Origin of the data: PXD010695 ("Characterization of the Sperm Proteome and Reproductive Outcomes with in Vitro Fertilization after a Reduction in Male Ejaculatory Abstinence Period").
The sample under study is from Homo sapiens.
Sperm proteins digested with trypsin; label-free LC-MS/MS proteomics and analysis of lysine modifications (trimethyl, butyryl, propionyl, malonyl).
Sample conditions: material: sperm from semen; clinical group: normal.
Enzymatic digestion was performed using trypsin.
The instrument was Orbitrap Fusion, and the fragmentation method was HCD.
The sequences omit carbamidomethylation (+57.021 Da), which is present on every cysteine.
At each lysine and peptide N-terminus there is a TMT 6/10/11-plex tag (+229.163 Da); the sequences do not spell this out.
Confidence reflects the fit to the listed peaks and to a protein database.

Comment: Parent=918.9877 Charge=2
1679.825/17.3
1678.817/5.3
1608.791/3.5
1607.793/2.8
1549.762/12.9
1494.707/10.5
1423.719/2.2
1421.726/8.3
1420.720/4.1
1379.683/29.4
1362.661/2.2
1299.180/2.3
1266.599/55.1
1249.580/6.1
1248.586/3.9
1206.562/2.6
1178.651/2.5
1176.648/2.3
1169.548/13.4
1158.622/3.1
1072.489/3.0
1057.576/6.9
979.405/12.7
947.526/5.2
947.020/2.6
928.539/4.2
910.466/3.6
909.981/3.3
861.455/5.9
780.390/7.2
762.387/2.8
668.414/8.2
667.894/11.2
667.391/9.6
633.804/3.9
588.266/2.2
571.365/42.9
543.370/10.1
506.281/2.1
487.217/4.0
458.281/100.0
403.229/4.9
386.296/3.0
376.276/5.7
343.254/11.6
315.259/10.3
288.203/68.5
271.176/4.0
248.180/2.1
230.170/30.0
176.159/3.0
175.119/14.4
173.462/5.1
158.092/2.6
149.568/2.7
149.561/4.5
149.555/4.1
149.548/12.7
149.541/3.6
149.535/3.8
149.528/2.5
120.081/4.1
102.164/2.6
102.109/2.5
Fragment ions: 175.119 -> y(1), 288.203 -> y(2), 403.229 -> y(3), 780.390 -> y(6), 1072.489 -> y(8), 1169.548 -> y(9), 1266.599 -> y(10), 633.804 -> y(10)++, 1379.683 -> y(11), 1494.707 -> y(12), 343.254 -> b(1), 458.281 -> b(2), 571.365 -> b(3), 668.414 -> b(4), 928.539 -> b(6), 1057.576 -> b(7), 1158.622 -> b(8), 1549.762 -> b(11), 158.092 -> y(1)-NH3, 271.176 -> y(2)-NH3, 1248.586 -> y(10)-H2O, 1249.580 -> y(10)-NH3, 1362.661 -> y(11)-NH3, 315.259 -> a(1), 543.370 -> a(3), 909.981 -> precursor-H2O++, 910.466 -> precursor-NH3++, 487.217 -> internal-PPYE, 588.266 -> internal-PPYET, 120.081 -> imm. F, 230.170 -> tag ion
Likeliest peptide: LDLPPYETFEDLR
ID confidence: 99%
Modifications: only the fixed ones
Molecular formula: C82[13C]4H130N17[15N]O26
Precursor mass error: +5.5 ppm
Source protein: E3 ubiquitin-protein ligase NEDD4-like (NEDD4L, Q96PU5)
Neutral mass: 1835.961 Da